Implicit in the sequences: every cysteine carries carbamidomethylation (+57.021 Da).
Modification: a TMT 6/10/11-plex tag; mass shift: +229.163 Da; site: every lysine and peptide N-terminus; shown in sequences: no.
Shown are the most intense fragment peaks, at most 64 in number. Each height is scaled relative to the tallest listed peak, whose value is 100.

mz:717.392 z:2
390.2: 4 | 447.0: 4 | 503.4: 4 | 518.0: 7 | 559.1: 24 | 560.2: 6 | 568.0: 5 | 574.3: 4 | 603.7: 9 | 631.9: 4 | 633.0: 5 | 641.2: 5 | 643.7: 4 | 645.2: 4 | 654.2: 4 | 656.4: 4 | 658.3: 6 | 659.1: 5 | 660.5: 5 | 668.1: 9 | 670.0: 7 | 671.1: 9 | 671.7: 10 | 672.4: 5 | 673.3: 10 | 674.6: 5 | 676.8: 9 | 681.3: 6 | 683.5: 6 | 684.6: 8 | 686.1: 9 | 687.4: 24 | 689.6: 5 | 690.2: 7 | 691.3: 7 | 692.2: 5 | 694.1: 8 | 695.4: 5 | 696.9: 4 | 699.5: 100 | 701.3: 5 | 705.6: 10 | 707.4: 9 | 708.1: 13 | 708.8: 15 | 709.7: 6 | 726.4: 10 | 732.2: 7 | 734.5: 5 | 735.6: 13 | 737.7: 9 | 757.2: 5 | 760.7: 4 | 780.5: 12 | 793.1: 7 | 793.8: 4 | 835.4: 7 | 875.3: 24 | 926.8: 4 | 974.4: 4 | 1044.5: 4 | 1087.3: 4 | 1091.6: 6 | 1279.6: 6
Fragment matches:
ion	m/z
b5	875.3
y5	559.1
y5 13C	560.2
b6	974.4
y6-H2O	656.4
b2	503.4
b1	390.2
y9	1044.5
b3	574.3
Likeliest peptide: CIAWDVLATR - confident, 99%
Formula: C61[13C]4H105N16[15N]O17S
Calculated monoisotopic mass: 1432.7700 Da
Protein match: Myb-like DNA-binding protein BAS1 (BAS1, P22035)
Protein's organism: Saccharomyces cerevisiae
Neutral mass: 1432.769 Da
Stretches of unproven order: W4-D5, L7-R10

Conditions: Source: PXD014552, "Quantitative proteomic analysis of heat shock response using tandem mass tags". Species of origin: Saccharomyces cerevisiae. Recorded for this sample: run type: fraction series; method: TMT 2-plex, multinotch SPS-MS3, Orbitrap Fusion; fraction: fraction 3. The fragment scans are low resolution (about ±0.5 m/z).